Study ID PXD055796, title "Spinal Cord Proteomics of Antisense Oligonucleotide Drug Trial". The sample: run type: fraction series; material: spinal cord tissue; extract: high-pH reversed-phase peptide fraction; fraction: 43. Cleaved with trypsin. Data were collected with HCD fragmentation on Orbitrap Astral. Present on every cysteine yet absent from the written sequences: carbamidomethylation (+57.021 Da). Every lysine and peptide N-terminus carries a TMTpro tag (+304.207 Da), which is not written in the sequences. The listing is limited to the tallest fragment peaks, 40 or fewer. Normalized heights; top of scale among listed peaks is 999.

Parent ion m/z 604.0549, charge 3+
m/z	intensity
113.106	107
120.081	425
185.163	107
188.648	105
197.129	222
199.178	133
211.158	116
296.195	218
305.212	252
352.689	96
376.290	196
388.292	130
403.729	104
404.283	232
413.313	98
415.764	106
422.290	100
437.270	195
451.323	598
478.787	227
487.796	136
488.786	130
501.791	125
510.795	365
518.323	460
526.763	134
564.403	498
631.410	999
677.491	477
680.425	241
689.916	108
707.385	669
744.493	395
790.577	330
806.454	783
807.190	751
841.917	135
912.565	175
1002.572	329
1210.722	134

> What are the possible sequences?
LSSDVLTLLIK
Assignment confidence: very strong

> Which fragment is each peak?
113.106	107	?
120.081	425	?
185.163	107	?
188.648	105	?
197.129	222	?
199.178	133	?
211.158	116	?
296.195	218	?
305.212	252	cleaved tag
352.689	96	?
376.290	196	?
388.292	130	?
403.729	104	?
404.283	232	?
413.313	98	?
415.764	106	?
422.290	100	?
437.270	195	?
451.323	598	y1
478.787	227	?
487.796	136	?
488.786	130	?
501.791	125	?
510.795	365	?
518.323	460	?
526.763	134	?
564.403	498	y2
631.410	999	?
677.491	477	y3
680.425	241	?
689.916	108	?
707.385	669	b4
744.493	395	?
790.577	330	y4
806.454	783	b5
807.190	751	?
841.917	135	?
912.565	175	?
1002.572	329	b7-H2O
1210.722	134	?

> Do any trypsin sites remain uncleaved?
Missed cleavages: none.

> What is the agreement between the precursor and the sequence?
Error -2.4 ppm vs. calculated m/z 604.0564.

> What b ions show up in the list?
b4 and b5.

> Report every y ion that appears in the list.
y1, y2, y3 and y4.